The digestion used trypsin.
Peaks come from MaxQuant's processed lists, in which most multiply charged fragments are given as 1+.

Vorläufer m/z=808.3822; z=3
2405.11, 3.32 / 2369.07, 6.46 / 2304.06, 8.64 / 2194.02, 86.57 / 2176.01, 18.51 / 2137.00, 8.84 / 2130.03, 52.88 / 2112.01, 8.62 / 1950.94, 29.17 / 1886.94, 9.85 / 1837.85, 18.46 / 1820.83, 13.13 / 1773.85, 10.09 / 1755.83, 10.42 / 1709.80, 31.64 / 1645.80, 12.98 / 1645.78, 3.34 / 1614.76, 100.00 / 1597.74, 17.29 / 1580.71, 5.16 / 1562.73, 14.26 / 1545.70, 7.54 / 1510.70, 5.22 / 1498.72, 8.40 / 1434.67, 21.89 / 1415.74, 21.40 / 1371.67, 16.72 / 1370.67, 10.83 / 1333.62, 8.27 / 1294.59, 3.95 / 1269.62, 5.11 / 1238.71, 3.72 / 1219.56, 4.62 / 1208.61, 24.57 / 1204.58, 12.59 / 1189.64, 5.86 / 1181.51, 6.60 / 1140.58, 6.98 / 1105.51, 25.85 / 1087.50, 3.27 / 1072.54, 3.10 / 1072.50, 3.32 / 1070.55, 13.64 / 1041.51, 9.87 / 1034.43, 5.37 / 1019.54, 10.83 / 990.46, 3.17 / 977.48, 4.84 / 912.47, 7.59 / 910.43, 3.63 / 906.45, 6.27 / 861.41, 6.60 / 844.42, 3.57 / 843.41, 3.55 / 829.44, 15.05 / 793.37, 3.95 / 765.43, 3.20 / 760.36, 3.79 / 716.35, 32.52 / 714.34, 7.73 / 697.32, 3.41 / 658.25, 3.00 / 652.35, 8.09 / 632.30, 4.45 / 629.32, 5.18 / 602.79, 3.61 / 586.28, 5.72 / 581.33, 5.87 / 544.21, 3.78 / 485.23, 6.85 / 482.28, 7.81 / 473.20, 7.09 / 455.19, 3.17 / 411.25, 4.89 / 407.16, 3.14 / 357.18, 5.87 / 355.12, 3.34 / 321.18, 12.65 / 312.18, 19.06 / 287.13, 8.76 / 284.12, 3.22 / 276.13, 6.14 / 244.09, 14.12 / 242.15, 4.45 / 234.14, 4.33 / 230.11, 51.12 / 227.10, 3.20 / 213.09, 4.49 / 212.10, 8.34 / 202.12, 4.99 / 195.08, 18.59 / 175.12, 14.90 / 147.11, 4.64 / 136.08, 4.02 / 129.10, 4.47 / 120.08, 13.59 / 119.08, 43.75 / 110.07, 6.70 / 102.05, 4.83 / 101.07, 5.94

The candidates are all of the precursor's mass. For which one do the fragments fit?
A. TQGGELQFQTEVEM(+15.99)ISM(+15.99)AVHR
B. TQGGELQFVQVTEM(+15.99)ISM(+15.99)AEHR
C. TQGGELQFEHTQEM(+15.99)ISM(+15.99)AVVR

Candidate A. b and y ion matches: 25 for A, 14 for B and 14 for C.

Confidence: 0.99
Peak annotations: {"101.07": "imm. Q", "102.05": "imm. E", "110.07": "imm. H", "120.08": "imm. F", "175.12": "y1", "202.12": "a2", "212.10": "b2-H2O", "213.09": "b2-NH3", "230.11": "b2", "242.15": "int. LQ", "244.09": "int. GGE", "276.13": "int. QF", "287.13": "b3", "312.18": "y2", "357.18": "int. GGEL", "411.25": "y3", "455.19": "b5-H2O", "473.20": "b5", "482.28": "y4", "586.28": "b6", "602.79": "y10²⁺", "629.32": "y5", "652.35": "y6-CH4SO", "697.32": "b7-NH3", "714.34": "b7", "716.35": "y6", "765.43": "y7-CH4SO", "829.44": "y7", "861.41": "b8", "910.43": "y15-H2O²⁺", "912.47": "y8-CH4SO", "1041.51": "y9-CH4SO", "1072.50": "b10-H2O", "1087.50": "y9-H2O", "1105.51": "y9", "1140.58": "y10-CH4SO", "1204.58": "y10", "1219.56": "b11", "1269.62": "y11-CH4SO", "1333.62": "y11", "1370.67": "y12-CH4SO", "1371.67": "y12-CH4SO+i", "1434.67": "y12", "1498.72": "y13-CH4SO", "1545.70": "y13-NH3", "1562.73": "y13", "1645.80": "y14-CH4SO", "1709.80": "y14", "1773.85": "y15-CH4SO", "1820.83": "y15-NH3", "1837.85": "y15", "1886.94": "y16-CH4SO", "1950.94": "y16", "2130.03": "y19-CH4SO", "2137.00": "y18", "2176.01": "y19-H2O", "2194.02": "y19", "2304.06": "y20-H2O"}